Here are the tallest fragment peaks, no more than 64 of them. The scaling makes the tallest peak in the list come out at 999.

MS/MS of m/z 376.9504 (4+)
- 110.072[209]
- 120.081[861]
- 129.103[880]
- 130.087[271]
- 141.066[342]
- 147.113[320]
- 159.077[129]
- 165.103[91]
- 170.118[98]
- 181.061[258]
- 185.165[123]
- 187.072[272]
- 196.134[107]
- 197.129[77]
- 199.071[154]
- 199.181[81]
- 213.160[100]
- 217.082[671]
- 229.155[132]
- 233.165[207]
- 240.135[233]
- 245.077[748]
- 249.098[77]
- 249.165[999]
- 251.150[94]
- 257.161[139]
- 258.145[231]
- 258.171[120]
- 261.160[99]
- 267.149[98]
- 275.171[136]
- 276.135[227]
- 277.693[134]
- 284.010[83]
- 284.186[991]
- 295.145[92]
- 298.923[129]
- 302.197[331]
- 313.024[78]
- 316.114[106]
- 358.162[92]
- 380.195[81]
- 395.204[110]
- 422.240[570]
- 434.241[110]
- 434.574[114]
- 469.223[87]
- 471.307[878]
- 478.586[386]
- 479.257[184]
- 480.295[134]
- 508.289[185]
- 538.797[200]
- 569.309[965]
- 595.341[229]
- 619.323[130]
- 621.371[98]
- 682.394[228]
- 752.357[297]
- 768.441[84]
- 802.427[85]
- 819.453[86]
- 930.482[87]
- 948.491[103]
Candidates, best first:
- ADEIKEHLFFQK (secure)
Monoisotopic mass: 1503.7722 Da
Precursor mass error: +0.2 ppm
Share of listed intensity explained: 43%
From protein: Ribosomal protein S6 kinase alpha-5 (RPS6KA5, O75582)
Protein positions: 309-320
Organism: Homo sapiens
Precursor neutral mass: 1503.772 Da
Annotation: y1 (147.113), y2 (275.171), y3 (422.240), y4 (569.309), y5 (682.394), y6 (819.453), y7 (948.491), y8²⁺ (538.797), y9²⁺ (595.341), y11³⁺ (478.586), b2 (187.072), b3 (316.114), y1-H2O (129.103), y1-NH3 (130.087), y2-H2O (257.161), y2-NH3 (258.145), y6-NH3 (802.427), y7-H2O (930.482), a2 (159.077), int DEI (358.162), int EHL (380.195), int KEH (395.204), int IKEH (508.289), immonium H (110.072), immonium F (120.081)

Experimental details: Sample origin: Homo sapiens. These are HCD spectra.